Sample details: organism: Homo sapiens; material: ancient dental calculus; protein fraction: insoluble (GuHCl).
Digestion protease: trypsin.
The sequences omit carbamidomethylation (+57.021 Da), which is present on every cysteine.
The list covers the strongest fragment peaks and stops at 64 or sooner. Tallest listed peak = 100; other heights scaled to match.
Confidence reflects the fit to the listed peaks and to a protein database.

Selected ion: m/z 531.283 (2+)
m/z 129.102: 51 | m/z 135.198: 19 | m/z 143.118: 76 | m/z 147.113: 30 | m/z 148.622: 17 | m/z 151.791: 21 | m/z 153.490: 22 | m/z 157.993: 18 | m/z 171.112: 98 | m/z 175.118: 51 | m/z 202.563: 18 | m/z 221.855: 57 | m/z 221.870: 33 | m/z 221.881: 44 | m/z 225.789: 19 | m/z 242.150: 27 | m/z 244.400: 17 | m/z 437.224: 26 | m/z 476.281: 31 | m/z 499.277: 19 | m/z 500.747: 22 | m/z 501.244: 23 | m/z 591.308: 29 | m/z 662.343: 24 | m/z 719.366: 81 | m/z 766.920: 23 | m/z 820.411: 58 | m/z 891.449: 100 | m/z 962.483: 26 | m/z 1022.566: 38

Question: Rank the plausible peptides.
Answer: VAATGADLTSR
P(correct): 0.99

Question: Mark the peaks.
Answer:
| m/z | ion |
|---|---|
| 175.12 | y1 +R |
| 476.28 | y4 +LTS |
| 591.31 | y5 +D |
| 662.34 | y6 +A |
| 719.37 | y7 +G |
| 820.41 | y8 +T |
| 891.45 | y9 +A |
| 962.48 | y10 +A |
| 171.11 | b2 +VA |
| 242.15 | b3 +A |
| 437.22 | y9-H2O 2+ |
| 143.12 | a2 |

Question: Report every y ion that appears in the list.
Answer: y1, y4, y5, y6, y7, y8, y9 and y10.